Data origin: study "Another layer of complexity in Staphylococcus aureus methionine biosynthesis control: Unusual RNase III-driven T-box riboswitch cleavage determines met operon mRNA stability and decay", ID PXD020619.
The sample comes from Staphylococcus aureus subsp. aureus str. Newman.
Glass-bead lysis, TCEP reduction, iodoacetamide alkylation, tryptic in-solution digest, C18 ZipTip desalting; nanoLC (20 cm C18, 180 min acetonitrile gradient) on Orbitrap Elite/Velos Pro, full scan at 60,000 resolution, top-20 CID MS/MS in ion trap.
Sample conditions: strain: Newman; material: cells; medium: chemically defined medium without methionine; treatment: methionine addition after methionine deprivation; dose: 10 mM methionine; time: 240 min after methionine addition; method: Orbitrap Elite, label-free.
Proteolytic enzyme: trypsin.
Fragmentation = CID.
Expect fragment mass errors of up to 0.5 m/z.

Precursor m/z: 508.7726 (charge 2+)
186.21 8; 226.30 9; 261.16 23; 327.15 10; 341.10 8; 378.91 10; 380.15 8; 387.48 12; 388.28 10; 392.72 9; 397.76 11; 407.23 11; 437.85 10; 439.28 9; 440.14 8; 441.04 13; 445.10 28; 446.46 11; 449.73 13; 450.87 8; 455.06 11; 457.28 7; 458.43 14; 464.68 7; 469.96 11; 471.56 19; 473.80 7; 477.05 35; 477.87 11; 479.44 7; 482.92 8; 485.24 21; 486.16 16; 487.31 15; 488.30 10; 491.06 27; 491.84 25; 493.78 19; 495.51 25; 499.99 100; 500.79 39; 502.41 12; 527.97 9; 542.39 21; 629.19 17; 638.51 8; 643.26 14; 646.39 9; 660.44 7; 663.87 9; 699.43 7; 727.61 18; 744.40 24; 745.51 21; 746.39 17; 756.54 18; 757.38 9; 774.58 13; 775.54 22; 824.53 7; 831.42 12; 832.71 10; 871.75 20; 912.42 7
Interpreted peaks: [(186.21, "b1"), (261.16, "y2"), (445.10, "y4"), (457.28, "b4-18"), (499.99, "prec-18^2+"), (542.39, "y5"), (629.19, "y6"), (643.26, "b6"), (744.40, "y7"), (756.54, "b7"), (757.38, "b7 iso1"), (831.42, "y8")]
Possible sequences:
- (cam)-KSDSPALNK | about even
- K(cam)SDSPALNK | about even
From protein: Small ribosomal subunit protein uS12 (rpsL, A6QEJ7)
Protein positions: 18-26
Organism: Staphylococcus aureus